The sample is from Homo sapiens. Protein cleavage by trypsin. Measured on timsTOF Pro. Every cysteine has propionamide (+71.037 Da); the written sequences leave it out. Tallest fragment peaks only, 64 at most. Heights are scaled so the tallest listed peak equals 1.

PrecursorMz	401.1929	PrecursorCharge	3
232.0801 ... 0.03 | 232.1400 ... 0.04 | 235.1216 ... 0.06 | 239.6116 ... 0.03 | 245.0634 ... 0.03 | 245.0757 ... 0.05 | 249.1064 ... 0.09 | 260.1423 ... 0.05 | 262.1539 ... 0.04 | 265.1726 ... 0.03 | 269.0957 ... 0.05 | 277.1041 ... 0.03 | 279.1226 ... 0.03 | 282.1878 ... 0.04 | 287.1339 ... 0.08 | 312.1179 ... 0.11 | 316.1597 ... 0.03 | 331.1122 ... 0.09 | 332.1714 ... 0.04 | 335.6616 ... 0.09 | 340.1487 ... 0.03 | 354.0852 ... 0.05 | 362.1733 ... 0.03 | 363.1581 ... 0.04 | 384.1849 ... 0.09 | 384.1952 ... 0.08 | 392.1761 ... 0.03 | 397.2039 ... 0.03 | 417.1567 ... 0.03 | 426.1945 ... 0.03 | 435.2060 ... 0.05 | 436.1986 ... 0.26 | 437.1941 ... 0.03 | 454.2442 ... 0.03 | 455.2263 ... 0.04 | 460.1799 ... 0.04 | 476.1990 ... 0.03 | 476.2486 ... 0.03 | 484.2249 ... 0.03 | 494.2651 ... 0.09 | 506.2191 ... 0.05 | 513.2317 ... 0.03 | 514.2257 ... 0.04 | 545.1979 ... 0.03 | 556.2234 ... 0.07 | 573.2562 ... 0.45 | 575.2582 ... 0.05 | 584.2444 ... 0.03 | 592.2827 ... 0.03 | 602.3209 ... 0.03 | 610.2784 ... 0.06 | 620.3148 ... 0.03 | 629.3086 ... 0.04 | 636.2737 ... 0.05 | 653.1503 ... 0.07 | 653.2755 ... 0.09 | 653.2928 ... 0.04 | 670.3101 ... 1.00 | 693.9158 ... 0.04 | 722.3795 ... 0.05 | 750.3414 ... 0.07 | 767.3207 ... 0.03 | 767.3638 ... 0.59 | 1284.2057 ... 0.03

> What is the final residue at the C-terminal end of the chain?
Arginine, written R.

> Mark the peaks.
262.1539 (y_2 +SR), 436.1986 (y_3 +C), 573.2562 (y_4 +H), 287.1339 (y_4++), 670.3101 (y_5 +P), 335.6616 (y_5++), 767.3638 (y_6 +P), 384.1849 (y_6++), 435.2060 (b_3 +FCL), 629.3086 (b_5 +PP), 514.2257 (b_8++ +HCS), 556.2234 (y_4-NH3), 653.2755 (y_5-NH3), 750.3414 (y_6-NH3), 235.1216 (int PH), 332.1714 (int PPH), 506.2191 (int PPHC)

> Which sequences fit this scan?
FCLPPHCSR 0.99

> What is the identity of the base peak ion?
The ion y_5 gives the peak at m/z 670.3101; it corresponds to the last 5 residues (PHCSR), charge 1+.

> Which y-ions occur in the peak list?
y2, y3, y4, y5 and y6.